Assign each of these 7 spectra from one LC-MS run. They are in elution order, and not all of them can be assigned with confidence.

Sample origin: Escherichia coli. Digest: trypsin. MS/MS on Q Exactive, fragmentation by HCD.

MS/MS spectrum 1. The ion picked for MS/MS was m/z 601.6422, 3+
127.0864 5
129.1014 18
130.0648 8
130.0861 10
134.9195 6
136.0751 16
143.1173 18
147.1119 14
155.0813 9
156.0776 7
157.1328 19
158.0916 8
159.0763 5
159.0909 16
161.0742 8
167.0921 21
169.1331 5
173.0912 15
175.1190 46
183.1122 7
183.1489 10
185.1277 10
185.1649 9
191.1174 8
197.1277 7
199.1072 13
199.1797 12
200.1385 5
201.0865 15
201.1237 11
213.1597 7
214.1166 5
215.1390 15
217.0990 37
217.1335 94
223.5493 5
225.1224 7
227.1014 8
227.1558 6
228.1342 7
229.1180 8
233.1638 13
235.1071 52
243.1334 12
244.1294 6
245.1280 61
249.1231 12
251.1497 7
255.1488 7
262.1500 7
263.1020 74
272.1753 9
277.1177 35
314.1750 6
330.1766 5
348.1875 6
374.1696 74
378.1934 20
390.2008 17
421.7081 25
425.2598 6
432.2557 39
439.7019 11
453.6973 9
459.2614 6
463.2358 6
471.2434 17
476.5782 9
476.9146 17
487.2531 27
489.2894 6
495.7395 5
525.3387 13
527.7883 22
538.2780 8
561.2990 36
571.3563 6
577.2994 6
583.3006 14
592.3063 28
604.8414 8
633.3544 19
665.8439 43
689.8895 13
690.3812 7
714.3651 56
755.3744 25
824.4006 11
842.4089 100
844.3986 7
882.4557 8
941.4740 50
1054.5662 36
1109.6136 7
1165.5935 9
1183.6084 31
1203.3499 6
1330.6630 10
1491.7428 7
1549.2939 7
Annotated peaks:
| m/z | ion |
|---|---|
| 175.1190 | y1 |
| 262.1500 | y2 |
| 432.2557 | y4 |
| 561.2990 | y5 |
| 755.3744 | y6 |
| 378.1934 | y6++ |
| 842.4089 | y7 |
| 421.7081 | y7++ |
| 941.4740 | y8 |
| 471.2434 | y8++ |
| 1054.5662 | y9 |
| 527.7883 | y9++ |
| 1183.6084 | y10 |
| 592.3063 | y10++ |
| 1330.6630 | y11 |
| 665.8439 | y11++ |
| 714.3651 | y12++ |
| 476.5782 | y12+++ |
| 263.1020 | b2 |
| 158.0916 | y1-NH3 |
| 245.1280 | y2-NH3 |
| 824.4006 | y7-H2O |
| 1165.5935 | y10-H2O |
| 583.3006 | y10-H2O++ |
| 235.1071 | a2 |
| 348.1875 | a3 |
| 183.1122 | internal LS-H2O |
| 185.1649 | internal LV-CO |
| 201.1237 | internal LS |
| 213.1597 | internal LV |
| 215.1390 | internal EL-CO |
| 225.1224 | internal EL-H2O |
| 229.1180 | internal DI |
| 243.1334 | internal EL |
| 249.1231 | internal FE-CO |
| 277.1177 | internal FE |
| 374.1696 | internal PFE |
| 390.2008 | internal FEL |
| 487.2531 | internal IPFE |
Assignment: FDIPFELVSH(+57.02)EGLSR [fairly high, 90%]
Mods: carbamidomethylation on H10
Explained intensity: 61%
Cleavages seen: 12 of 14
Precursor neutral mass: 1801.905 Da
Residues the ladder does not order: F1-D2, G12-L13

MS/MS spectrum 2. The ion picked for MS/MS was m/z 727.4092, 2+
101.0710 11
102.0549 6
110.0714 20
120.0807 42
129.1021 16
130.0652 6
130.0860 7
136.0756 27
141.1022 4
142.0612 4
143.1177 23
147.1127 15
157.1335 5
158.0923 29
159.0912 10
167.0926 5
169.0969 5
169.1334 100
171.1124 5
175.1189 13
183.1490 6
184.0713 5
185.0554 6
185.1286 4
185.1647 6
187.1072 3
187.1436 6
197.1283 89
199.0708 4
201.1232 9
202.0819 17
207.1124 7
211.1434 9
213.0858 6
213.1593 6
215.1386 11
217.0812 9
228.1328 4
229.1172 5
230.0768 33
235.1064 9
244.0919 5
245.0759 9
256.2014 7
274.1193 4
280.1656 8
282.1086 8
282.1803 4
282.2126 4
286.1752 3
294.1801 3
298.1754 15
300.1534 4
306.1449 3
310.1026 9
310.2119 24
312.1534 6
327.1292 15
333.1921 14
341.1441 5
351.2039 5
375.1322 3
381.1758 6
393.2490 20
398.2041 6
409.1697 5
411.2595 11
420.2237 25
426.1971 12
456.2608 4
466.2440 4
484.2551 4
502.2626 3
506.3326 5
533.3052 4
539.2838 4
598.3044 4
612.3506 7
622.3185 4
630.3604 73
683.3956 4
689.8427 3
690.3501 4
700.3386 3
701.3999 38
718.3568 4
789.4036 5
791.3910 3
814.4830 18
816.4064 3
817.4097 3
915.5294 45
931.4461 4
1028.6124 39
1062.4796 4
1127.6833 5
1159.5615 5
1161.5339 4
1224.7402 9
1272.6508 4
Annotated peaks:
| m/z | ion |
|---|---|
| 147.1127 | y1 |
| 333.1921 | y2 |
| 420.2237 | y3 |
| 533.3052 | y4 |
| 630.3604 | y5 |
| 701.3999 | y6 |
| 351.2039 | y6++ |
| 814.4830 | y7 |
| 915.5294 | y8 |
| 1028.6124 | y9 |
| 1127.6833 | y10 |
| 1224.7402 | y11 |
| 230.0768 | b2 |
| 327.1292 | b3 |
| 426.1971 | b4 |
| 539.2838 | b5 |
| 129.1021 | y1-H2O |
| 130.0860 | y1-NH3 |
| 612.3506 | y5-H2O |
| 622.3185 | b6-H2O |
| 202.0819 | a2 |
| 398.2041 | a4 |
| 280.1656 | internal PLS-H2O |
| 282.1803 | internal IAP |
| 286.1752 | internal TIA |
| 298.1754 | internal PLS |
| 310.2119 | internal PVI |
| 312.1534 | internal DPV |
| 411.2595 | internal PVIT |
| 484.2551 | internal PLSW |
| 159.0912 | imm. W |
Assignment: (+57.02)-GDPVITIAPLSWK [medium, 65%] or something else [very low, 35%]
Precursor neutral mass: 1452.804 Da

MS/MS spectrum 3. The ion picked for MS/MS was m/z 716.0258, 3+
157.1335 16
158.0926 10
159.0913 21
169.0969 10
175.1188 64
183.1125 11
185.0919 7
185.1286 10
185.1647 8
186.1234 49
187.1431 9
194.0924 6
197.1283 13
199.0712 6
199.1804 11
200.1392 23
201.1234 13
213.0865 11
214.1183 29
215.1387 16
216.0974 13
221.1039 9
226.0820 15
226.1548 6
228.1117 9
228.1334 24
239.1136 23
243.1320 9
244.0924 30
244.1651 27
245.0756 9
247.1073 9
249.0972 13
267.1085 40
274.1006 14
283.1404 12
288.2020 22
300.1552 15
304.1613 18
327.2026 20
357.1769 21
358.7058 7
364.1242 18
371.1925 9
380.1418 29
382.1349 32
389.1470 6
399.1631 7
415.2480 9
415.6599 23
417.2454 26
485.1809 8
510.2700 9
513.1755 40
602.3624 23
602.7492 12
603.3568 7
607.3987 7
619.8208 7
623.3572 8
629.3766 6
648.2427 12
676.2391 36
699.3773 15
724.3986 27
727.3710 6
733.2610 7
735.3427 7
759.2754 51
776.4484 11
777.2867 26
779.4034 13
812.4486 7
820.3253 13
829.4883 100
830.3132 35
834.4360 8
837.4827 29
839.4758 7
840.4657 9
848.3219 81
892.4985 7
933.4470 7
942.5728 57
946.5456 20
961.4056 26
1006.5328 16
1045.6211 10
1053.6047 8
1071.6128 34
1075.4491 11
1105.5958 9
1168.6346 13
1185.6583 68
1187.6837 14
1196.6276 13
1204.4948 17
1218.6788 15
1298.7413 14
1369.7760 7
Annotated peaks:
| m/z | ion |
|---|---|
| 175.1188 | y1 |
| 304.1613 | y2 |
| 417.2454 | y3 |
| 602.3624 | y4 |
| 358.7058 | y5++ |
| 829.4883 | y6 |
| 415.2480 | y6++ |
| 942.5728 | y7 |
| 1071.6128 | y8 |
| 1185.6583 | y9 |
| 1298.7413 | y10 |
| 1369.7760 | y11 |
| 267.1085 | b2 |
| 382.1349 | b3 |
| 513.1755 | b4 |
| 676.2391 | b5 |
| 777.2867 | b6 |
| 389.1470 | b6++ |
| 848.3219 | b7 |
| 961.4056 | b8 |
| 1075.4491 | b9 |
| 1204.4948 | b10 |
| 602.7492 | b10++ |
| 158.0926 | y1-NH3 |
| 699.3773 | y5-NH3 |
| 1053.6047 | y8-H2O |
| 1168.6346 | y9-NH3 |
| 249.0972 | b2-H2O |
| 364.1242 | b3-H2O |
| 759.2754 | b6-H2O |
| 380.1418 | b6-H2O++ |
| 830.3132 | b7-H2O |
| 415.6599 | b7-H2O++ |
| 239.1136 | a2 |
| 485.1809 | a4 |
| 648.2427 | a5 |
| 820.3253 | a7 |
| 157.1335 | internal AI-CO |
| 185.1286 | internal AI |
| 200.1392 | internal IN-CO |
| 215.1387 | internal EL-CO |
| 216.0974 | internal NE-CO |
| 226.0820 | internal NE-H2O |
| 228.1334 | internal IN |
| 243.1320 | internal EL |
| 244.0924 | internal NE |
| 245.0756 | internal ED |
| 357.1769 | internal INE |
Assignment: HEDMYTAINELINK(+57.02)LER [fairly high, 90%]
Mods: carbamidomethylation on K14
Explained intensity: 65%
Cleavages seen: 15 of 16
Precursor neutral mass: 2145.056 Da
Residues the ladder does not order: H1-E2

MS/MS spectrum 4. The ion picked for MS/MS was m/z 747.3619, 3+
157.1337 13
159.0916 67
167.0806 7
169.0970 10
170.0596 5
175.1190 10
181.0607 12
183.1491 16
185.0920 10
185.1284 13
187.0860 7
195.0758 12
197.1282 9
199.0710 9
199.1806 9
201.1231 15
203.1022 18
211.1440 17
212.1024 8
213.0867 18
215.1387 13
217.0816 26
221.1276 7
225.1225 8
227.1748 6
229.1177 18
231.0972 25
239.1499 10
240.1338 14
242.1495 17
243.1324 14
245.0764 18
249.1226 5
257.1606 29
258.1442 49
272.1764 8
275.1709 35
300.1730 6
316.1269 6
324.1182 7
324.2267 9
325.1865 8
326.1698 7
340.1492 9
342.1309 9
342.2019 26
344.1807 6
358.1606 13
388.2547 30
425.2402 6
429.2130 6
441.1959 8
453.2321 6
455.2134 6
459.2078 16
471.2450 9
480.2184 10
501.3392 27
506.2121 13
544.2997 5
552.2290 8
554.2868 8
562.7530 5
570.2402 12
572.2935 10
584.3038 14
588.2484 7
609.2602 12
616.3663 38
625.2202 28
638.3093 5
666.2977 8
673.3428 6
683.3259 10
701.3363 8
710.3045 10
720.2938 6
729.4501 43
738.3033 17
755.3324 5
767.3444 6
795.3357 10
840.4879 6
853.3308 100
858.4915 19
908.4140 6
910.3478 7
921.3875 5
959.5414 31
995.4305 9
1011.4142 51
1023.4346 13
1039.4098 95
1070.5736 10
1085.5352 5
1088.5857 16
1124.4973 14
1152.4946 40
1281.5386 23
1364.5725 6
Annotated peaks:
| m/z | ion |
|---|---|
| 275.1709 | y2 |
| 388.2547 | y3 |
| 501.3392 | y4 |
| 616.3663 | y5 |
| 729.4501 | y6 |
| 858.4915 | y7 |
| 959.5414 | y8 |
| 1088.5857 | y9 |
| 245.0764 | b2 |
| 625.2202 | b5 |
| 738.3033 | b6 |
| 853.3308 | b7 |
| 1039.4098 | b8 |
| 1152.4946 | b9 |
| 1281.5386 | b10 |
| 257.1606 | y2-H2O |
| 258.1442 | y2-NH3 |
| 300.1730 | y5-NH3++ |
| 840.4879 | y7-H2O |
| 1070.5736 | y9-H2O |
| 720.2938 | b6-H2O |
| 1364.5725 | b11-H2O |
| 217.0816 | a2 |
| 710.3045 | a6 |
| 1011.4142 | a8 |
| 1124.4973 | a9 |
| 199.1806 | internal LI-CO |
| 201.1231 | internal ID-CO |
| 203.1022 | internal ET-CO |
| 213.0867 | internal ET-H2O |
| 215.1387 | internal LE-CO |
| 225.1225 | internal LE-H2O |
| 227.1748 | internal LI |
| 229.1177 | internal ID |
| 231.0972 | internal ET |
| 242.1495 | internal IQ |
| 243.1324 | internal LE |
| 326.1698 | internal LET-H2O |
| 340.1492 | internal ELD-H2O |
| 342.2019 | internal LDL |
| 344.1807 | internal LET |
| 358.1606 | internal ELD |
| 429.2130 | internal WLE |
| 459.2078 | internal TELD |
| 471.2450 | internal ELDL |
| 480.2184 | internal GH(+57.02)ID |
| 159.0916 | imm. W |
Assignment: DEEGH(+57.02)IDWLETELDLIQK [medium, 65%] or DEE(+57.02)GHIDWLETELDLIQK [very low, 5%] or something else [very low, 30%]
The site of the modification is ambiguous.
Precursor neutral mass: 2239.064 Da

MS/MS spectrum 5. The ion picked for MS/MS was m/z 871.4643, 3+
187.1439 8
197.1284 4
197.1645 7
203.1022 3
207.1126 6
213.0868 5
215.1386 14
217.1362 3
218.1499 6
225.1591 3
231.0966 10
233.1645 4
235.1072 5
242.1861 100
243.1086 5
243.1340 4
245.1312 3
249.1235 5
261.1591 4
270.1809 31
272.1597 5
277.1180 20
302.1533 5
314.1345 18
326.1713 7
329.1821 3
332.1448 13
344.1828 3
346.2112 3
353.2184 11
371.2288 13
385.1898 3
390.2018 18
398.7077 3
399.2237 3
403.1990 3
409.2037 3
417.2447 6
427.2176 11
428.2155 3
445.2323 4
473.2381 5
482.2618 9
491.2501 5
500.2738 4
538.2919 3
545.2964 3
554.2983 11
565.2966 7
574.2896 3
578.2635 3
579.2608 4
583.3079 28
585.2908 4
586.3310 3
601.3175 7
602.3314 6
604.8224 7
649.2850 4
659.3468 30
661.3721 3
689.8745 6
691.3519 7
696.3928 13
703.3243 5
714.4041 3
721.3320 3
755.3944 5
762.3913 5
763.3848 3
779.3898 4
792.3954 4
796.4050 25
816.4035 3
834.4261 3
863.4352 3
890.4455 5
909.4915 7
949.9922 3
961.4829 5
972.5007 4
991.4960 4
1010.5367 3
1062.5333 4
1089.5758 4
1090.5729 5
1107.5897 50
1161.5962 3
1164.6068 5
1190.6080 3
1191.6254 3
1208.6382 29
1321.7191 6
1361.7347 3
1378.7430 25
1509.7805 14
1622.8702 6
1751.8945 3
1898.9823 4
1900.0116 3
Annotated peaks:
| m/z | ion |
|---|---|
| 218.1499 | y2 |
| 346.2112 | y3 |
| 417.2447 | y4 |
| 602.3314 | y6 |
| 659.3468 | y7 |
| 796.4050 | y8 |
| 398.7077 | y8++ |
| 909.4915 | y9 |
| 1010.5367 | y10 |
| 1107.5897 | y11 |
| 554.2983 | y11++ |
| 1208.6382 | y12 |
| 604.8224 | y12++ |
| 1321.7191 | y13 |
| 661.3721 | y13++ |
| 1378.7430 | y14 |
| 689.8745 | y14++ |
| 1509.7805 | y15 |
| 755.3944 | y15++ |
| 1622.8702 | y16 |
| 1751.8945 | y17 |
| 1898.9823 | y18 |
| 949.9922 | y18++ |
| 270.1809 | b2 |
| 371.2288 | b3 |
| 500.2738 | b4 |
| 601.3175 | b5 |
| 714.4041 | b6 |
| 329.1821 | y3-NH3 |
| 1089.5758 | y11-H2O |
| 1090.5729 | y11-NH3 |
| 353.2184 | b3-H2O |
| 482.2618 | b4-H2O |
| 583.3079 | b5-H2O |
| 696.3928 | b6-H2O |
| 972.5007 | b8-H2O |
| 242.1861 | a2 |
| 187.1439 | internal LT-CO |
| 197.1284 | internal LT-H2O |
| 203.1022 | internal TE-CO |
| 213.0868 | internal TE-H2O |
| 215.1386 | internal LT |
| 217.1362 | internal LM-CO |
| 231.0966 | internal TE |
| 233.1645 | internal IF-CO |
| 243.1086 | internal GGQ |
| 243.1340 | internal EL |
| 245.1312 | internal LM |
| 249.1235 | internal FE-CO |
| 261.1591 | internal IF |
| 272.1597 | internal GIT |
| 277.1180 | internal FE |
| 302.1533 | internal LMG |
| 314.1345 | internal TET-H2O |
| 326.1713 | internal LTE-H2O |
| 332.1448 | internal TET |
| 344.1828 | internal LTE |
| 390.2018 | internal IFE |
| 403.1990 | internal MGIT |
| 445.2323 | internal LTET |
| 491.2501 | internal ETIF |
Assignment: (+57.02)-VLTETIFELMGITPTLHGGQAQAK [medium, 75%] or something else [very low, 25%]
Precursor neutral mass: 2611.371 Da

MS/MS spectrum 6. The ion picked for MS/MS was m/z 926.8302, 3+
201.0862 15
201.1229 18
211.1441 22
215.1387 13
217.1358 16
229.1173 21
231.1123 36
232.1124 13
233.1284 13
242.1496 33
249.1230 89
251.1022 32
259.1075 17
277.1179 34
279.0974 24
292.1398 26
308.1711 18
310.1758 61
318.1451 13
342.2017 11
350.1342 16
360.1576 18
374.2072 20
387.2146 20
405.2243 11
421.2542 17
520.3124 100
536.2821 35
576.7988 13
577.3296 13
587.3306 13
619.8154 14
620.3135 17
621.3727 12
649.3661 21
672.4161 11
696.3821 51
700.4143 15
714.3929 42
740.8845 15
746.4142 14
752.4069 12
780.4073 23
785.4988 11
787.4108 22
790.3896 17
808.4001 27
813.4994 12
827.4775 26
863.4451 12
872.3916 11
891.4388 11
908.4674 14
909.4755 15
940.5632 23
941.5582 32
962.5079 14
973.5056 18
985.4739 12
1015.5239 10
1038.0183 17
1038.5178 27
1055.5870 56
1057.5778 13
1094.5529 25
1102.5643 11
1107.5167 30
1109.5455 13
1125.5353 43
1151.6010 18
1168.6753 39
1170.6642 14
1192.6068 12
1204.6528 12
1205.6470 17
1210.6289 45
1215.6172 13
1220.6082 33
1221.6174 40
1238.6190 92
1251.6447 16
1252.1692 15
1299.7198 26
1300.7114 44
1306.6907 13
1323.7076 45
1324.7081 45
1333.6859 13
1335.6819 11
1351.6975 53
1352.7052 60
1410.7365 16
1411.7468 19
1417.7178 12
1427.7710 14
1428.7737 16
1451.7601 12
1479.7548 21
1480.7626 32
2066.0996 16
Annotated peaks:
| m/z | ion |
|---|---|
| 310.1758 | y2 |
| 520.3124 | y4 |
| 714.3929 | y5 |
| 827.4775 | y6 |
| 940.5632 | y7 |
| 1055.5870 | y8 |
| 1168.6753 | y9 |
| 1299.7198 | y10 |
| 1427.7710 | y11 |
| 277.1179 | b2 |
| 808.4001 | b6 |
| 1125.5353 | b9 |
| 1238.6190 | b10 |
| 619.8154 | b10++ |
| 1351.6975 | b11 |
| 1479.7548 | b12 |
| 1410.7365 | y11-NH3 |
| 259.1075 | b2-H2O |
| 790.3896 | b6-H2O |
| 1107.5167 | b9-H2O |
| 1220.6082 | b10-H2O |
| 1333.6859 | b11-H2O |
| 249.1230 | a2 |
| 780.4073 | a6 |
| 1210.6289 | a10 |
| 1323.7076 | a11 |
| 1451.7601 | a12 |
| 318.1451 | internal PYG |
| 342.2017 | internal LDL |
| 360.1576 | internal MLD |
| 374.2072 | internal PIY |
| 405.2243 | internal LH(+57.02)P |
| 421.2542 | internal LLH(+57.02) |
| 536.2821 | internal DLLH(+57.02) |
| 620.3135 | b10++ iso1 |
| 1221.6174 | b10-H2O iso1 |
| 1324.7081 | a11 iso1 |
| 1352.7052 | b11 iso1 |
| 1411.7468 | y11-NH3 iso1 |
| 1428.7737 | y11 iso1 |
| 1480.7626 | b12 iso1 |
Assignment: EFFDLRPYGLIQMLDLLH(+57.02)PIYK [medium, 75%] or something else [very low, 25%]
Precursor neutral mass: 2777.469 Da

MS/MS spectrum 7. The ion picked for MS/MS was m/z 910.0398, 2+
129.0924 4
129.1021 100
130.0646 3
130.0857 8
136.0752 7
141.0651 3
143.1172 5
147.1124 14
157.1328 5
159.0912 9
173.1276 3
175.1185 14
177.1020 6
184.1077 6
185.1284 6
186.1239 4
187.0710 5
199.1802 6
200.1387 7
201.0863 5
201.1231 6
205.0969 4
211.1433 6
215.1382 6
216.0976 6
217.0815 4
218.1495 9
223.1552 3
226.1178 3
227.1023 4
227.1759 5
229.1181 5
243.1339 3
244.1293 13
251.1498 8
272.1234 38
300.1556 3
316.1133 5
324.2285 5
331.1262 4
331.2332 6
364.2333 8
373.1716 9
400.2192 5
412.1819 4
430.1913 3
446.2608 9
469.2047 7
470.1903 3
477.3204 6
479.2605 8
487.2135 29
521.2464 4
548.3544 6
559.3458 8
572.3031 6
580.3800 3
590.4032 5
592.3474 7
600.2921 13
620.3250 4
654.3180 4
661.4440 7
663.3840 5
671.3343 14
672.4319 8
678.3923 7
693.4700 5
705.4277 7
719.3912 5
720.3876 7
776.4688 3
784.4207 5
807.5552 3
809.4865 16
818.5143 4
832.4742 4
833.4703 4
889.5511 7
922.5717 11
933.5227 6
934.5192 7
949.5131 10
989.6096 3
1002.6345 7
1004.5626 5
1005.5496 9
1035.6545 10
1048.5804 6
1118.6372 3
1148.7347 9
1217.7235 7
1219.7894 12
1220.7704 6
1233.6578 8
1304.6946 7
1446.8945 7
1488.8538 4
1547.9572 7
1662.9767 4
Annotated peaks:
| m/z | ion |
|---|---|
| 147.1124 | y1 |
| 218.1495 | y2 |
| 331.2332 | y3 |
| 446.2608 | y4 |
| 559.3458 | y5 |
| 672.4319 | y6 |
| 809.4865 | y7 |
| 922.5717 | y8 |
| 1035.6545 | y9 |
| 1148.7347 | y10 |
| 1446.8945 | y14 |
| 1547.9572 | y15 |
| 1662.9767 | y16 |
| 272.1234 | b2 |
| 373.1716 | b3 |
| 430.1913 | b4 |
| 487.2135 | b5 |
| 600.2921 | b6 |
| 671.3343 | b7 |
| 784.4207 | b8 |
| 130.0857 | y1-NH3 |
| 200.1387 | y2-H2O |
| 201.1231 | y2-NH3 |
| 412.1819 | b4-H2O |
| 469.2047 | b5-H2O |
| 129.1021 | a1 |
| 244.1293 | a2 |
| 572.3031 | a6 |
| 157.1328 | internal LA-CO |
| 185.1284 | internal LA |
| 199.1802 | internal LL-CO |
| 216.0976 | internal TGG |
| 217.0815 | internal DT |
| 223.1552 | internal LH-CO |
| 227.1759 | internal LL |
| 229.1181 | internal ID |
| 251.1498 | internal LH |
| 300.1556 | internal DLA |
| 331.1262 | internal DTGG |
| 364.2333 | internal LLH |
| 477.3204 | internal LLLH |
| 479.2605 | internal HLID |
Assignment: (+57.02)-VDTGGLALLLHLIDLAK [fairly high, 90%]
Mods: carbamidomethylation on the N-terminus
Explained intensity: 59%
Cleavages seen: 16 of 16
Precursor neutral mass: 1818.065 Da
Residues the ladder does not order: none